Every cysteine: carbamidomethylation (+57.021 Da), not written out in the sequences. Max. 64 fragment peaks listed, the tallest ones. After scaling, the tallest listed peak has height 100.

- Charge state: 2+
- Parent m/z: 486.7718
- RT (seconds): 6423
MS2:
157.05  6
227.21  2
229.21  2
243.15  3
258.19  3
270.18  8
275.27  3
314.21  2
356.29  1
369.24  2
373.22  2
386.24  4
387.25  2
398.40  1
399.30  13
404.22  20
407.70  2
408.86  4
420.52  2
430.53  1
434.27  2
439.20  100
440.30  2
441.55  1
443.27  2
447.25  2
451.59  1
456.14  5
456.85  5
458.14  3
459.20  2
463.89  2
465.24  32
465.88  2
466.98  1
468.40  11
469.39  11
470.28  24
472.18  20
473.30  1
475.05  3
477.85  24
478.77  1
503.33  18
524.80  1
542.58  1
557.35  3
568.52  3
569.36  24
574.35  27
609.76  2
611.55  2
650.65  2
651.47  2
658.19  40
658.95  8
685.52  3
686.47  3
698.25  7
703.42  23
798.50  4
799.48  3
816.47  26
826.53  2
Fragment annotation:
- y2 +QK, 275.27
- y3 +E, 404.22
- y4 +V, 503.33
- y5 +A, 574.35
- y6 +E, 703.42
- y7 +L, 816.47
- y7²⁺, 408.86
- b1 +(carb)-I, 157.05
- b2 +L, 270.18
- b3 +E, 399.30
- b4 +A, 470.28
- b5 +V, 569.36
- b6 +E, 698.25
- b7 +Q, 826.53
- y2-NH3, 258.19
- y3-H2O, 386.24
- y5-NH3, 557.35
- y6-H2O, 685.52
- precursor-H2O²⁺, 477.85
Best candidate: (carb)-ILEAVEQK
Certainty: 0.90
Calculated monoisotopic mass: 971.5288 Da | Error: +0.3 ppm | Bond coverage: 7 of 7 | From protein: Cytidylate kinase (cmk, P38493) | Protein positions: 215-222 | Order taken from the database: none

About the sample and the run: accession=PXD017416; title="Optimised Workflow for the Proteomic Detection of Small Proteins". Sampled organism(s): Bacillus subtilis subsp. subtilis str. 168. Sample details: strain: 168 trp+; material: cells; extract: Lys-C digest; method: LTQ Orbitrap Elite, CID. Fragmentation was done with CID. Expect fragment mass errors of up to 0.5 m/z.